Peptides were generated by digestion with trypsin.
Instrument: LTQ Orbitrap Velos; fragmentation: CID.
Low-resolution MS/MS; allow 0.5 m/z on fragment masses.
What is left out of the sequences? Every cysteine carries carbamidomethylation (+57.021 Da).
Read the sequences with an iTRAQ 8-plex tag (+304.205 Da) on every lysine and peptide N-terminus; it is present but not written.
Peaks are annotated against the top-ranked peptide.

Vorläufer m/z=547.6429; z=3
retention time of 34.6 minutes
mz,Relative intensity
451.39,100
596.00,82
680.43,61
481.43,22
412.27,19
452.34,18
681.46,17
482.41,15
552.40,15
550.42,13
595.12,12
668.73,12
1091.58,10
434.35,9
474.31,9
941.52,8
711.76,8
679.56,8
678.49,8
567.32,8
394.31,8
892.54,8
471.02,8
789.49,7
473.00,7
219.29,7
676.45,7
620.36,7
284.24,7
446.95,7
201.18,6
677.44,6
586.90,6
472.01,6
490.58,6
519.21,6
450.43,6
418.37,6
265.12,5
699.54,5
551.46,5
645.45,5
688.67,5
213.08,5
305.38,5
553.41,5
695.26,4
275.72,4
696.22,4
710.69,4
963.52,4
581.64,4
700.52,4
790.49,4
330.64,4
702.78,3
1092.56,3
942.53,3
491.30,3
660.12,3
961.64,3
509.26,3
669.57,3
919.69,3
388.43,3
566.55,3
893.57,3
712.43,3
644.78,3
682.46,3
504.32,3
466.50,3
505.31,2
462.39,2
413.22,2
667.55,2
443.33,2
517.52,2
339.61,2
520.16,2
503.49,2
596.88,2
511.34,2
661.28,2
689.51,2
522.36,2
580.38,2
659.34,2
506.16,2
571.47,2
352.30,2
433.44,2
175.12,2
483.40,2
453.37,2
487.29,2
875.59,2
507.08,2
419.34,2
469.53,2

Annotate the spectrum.
451.39 (y1 +K); 550.42 (y2 +V); 678.49 (y3 +Q); 961.64 (y6 +PDA); 481.43 (y6^2); 567.32 (b2 +M[+15.9949]D); 680.43 (b3 +L); 892.54 (b5 +PD); 963.52 (b6 +A); 1091.58 (b7 +Q); 596.00 (b8^2 +V); 434.35 (y1-NH3); 551.46 (y2 13C); 681.46 (b3 13C); 893.57 (b5 13C); 1092.56 (b7 13C)

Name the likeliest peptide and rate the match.
* M[+15.9949]DLPDAQVK, firm

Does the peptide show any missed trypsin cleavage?
No, none.